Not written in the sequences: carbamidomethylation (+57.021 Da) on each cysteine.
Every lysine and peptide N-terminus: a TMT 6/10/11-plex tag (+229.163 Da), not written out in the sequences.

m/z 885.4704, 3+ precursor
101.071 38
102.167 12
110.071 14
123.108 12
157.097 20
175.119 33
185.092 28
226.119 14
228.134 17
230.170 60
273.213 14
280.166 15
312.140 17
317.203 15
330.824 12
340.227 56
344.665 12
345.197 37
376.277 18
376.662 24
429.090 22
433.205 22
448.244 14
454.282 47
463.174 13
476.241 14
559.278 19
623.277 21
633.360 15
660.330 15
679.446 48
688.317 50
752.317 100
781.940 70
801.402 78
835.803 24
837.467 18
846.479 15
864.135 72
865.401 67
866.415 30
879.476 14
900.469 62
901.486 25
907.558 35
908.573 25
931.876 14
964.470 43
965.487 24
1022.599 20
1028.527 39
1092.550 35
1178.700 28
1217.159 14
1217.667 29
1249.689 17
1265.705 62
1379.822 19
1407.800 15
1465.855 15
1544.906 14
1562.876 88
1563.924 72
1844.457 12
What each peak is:
ion	m/z
y(1)	175.12
y(3)	679.45
y(3)++	340.23
y(5)	907.56
y(5)++	454.28
y(9)	1265.71
y(9)++	633.36
y(12)	1562.88
y(12)++	781.94
b(1)	345.20
b(2)	476.24
b(3)	623.28
b(4)	752.32
b(5)	865.40
b(6)	964.47
b(3)-CH4SO	559.28
b(4)-CH4SO	688.32
b(5)-CH4SO	801.40
b(6)-CH4SO	900.47
b(7)-CH4SO	1028.53
a(1)	317.20
a(2)	448.24
precursor-CH4SO+++	864.14
precursor-H2O+++	879.48
internal GV	157.10
internal PS	185.09
internal QP	226.12
internal VQ	228.13
imm Q	101.07
tag ion	230.17
Top hit: DMM[Oxidation]ELVQPSISGVDLDKFR
How sure: strong, 95%
Could also be: none close
Molecular formula: C110[13C]8H194N26[15N]2O36S2
Monoisotopic mass: 2653.3861 Da
Precursor error: +1.2 ppm
Share of listed intensity explained: 65%
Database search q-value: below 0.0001
Species: Rattus norvegicus
Order not shown by the fragments: P8-I10, S11-D14, L15-D16, K17-F18

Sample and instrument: The sample was sourced from Rattus norvegicus. Conditions of this sample: strain: INS-1E; material: cell lysate; medium: Krebs-Ringer bicarbonate HEPES buffer; multiplexed conditions: high glucose 16.7 mM and low glucose 2.5 mM at 5, 30 and 60 min. The protein sample was treated with trypsin for digestion. The instrument in this experiment was LTQ Orbitrap Elite.